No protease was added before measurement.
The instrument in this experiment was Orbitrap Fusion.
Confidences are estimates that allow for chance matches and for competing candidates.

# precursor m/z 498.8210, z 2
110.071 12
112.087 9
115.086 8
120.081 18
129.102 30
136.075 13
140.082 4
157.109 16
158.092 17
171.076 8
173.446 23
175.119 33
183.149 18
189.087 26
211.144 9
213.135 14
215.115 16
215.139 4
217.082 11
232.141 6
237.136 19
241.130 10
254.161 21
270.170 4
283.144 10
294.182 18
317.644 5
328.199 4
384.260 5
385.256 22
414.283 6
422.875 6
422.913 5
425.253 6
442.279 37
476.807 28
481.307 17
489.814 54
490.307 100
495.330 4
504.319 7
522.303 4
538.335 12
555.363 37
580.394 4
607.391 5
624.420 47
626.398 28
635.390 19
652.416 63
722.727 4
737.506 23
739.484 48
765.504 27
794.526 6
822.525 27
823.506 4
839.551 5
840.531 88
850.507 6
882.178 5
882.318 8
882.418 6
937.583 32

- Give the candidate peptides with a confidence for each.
  RTIAPIIGR - 0.99

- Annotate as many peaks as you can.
  112.09  imm. R-NH3
157.11  y1-H2O
158.09  y1-NH3
175.12  y1
183.15  internal-PI-CO
211.14  internal-PI
215.12  y2-NH3
215.14  internal-TI
232.14  y2
241.13  b2-NH3
270.17  b5++
328.20  y3-NH3
414.28  a4
425.25  b4-NH3
442.28  b4
489.81  precursor-H2O++
490.31  precursor-NH3++
522.30  b5-NH3
538.34  y5-NH3
555.36  y5
624.42  a6
626.40  y6
635.39  b6-NH3
652.42  b6
737.51  a7
739.48  y7
765.50  b7
794.53  a8
822.53  b8
823.51  y8-NH3
840.53  y8

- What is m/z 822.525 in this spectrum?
  You are looking at b8 at m/z 822.525, which corresponds to the first 8 residues (RTIAPIIG), charge 1+.

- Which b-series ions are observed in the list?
  b4, b5, b6, b7 and b8.